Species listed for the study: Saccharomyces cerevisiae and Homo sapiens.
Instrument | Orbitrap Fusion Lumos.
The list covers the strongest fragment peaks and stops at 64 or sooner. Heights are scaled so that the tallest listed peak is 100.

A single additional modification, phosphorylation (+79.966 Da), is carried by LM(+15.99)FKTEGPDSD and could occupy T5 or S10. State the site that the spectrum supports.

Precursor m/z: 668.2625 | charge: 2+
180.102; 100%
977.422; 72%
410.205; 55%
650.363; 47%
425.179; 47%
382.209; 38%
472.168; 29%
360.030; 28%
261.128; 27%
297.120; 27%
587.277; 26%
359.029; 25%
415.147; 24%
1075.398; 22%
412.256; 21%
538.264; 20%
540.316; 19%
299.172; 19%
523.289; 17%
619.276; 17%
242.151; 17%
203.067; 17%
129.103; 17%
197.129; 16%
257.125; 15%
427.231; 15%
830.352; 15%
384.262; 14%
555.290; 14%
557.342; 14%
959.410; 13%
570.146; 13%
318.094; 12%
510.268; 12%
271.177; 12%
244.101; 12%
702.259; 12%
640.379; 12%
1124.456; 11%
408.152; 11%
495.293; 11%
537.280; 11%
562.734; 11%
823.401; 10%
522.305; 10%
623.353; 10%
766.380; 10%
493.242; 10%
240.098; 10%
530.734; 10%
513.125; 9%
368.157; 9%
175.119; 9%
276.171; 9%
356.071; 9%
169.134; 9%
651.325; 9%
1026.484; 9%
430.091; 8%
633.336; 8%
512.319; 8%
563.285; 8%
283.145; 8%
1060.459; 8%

site: S10 | peptide: LM(+15.99)FKTEGPDS(+79.97)D. Modification at S10 explains y5 at 570.146, b6 at 766.380 and b7 at 823.401; modification at T5 does not.

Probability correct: 99%
Annotated peaks: 513.125 y4; 570.146 y5; 1075.398 y9; 261.128 b2; 766.380 b6; 823.401 b7; 203.067 y2-H3PO4; 318.094 y3-H3PO4; 415.147 y4-H3PO4; 472.168 y5-H3PO4; 702.259 y7-H3PO4; 830.352 y8-H3PO4; 977.422 y9-H3PO4; 1124.456 y10-H3PO4; 562.734 y10-H3PO4++; 197.129 b2-CH4SO; 619.276 p-H3PO4++